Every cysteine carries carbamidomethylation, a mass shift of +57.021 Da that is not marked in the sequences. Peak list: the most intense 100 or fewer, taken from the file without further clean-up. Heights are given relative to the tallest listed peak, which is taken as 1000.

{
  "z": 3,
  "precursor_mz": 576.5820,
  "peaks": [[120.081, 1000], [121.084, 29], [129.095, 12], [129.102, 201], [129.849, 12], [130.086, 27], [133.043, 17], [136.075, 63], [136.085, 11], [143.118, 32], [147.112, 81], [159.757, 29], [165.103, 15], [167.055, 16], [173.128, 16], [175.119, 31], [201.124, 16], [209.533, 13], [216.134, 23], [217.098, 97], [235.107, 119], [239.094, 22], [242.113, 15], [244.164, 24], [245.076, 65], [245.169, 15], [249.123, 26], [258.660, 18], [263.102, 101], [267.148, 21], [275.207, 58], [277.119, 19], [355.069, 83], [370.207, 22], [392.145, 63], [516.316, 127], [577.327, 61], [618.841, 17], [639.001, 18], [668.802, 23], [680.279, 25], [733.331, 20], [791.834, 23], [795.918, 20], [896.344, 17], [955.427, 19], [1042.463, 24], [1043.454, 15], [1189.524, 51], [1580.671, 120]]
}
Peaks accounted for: imm F = 120.081, imm F iso1 = 121.084, y1-18 = 129.102, y1-17 = 130.086, imm C(cam) = 133.043, y1 = 147.112, int(SK) = 216.134, a2 = 235.107, int(PGS) = 242.113, int(DE) = 245.076, int(EF-28) = 249.123, y5^2 = 258.660, b2 = 263.102, y2 = 275.207, int(EF) = 277.119, int(PGSK) = 370.207, b3 = 392.145, y5 = 516.316, y12^2 = 668.802, y13^2 = 733.331, y9 = 955.427, y10 = 1042.463, y11 = 1189.524, y14 = 1580.671
Leading candidate: FDEFFSEGCAPGSKK, carrying a sodium ion in place of a proton (+21.982 Da) at an undetermined site
Match probability: 0.90
Source protein: Serotransferrin (TF, P02787)
Species: Homo sapiens
Neutral mass: 1726.724 Da

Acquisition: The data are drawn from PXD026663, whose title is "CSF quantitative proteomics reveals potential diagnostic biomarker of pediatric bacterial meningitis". The sample under study is from Homo sapiens. Experimental condition: material: cerebrospinal fluid. The protease here was trypsin. Data were collected on Q Exactive. Fragment peaks have been charge-reduced to 1+ wherever their charge could be determined.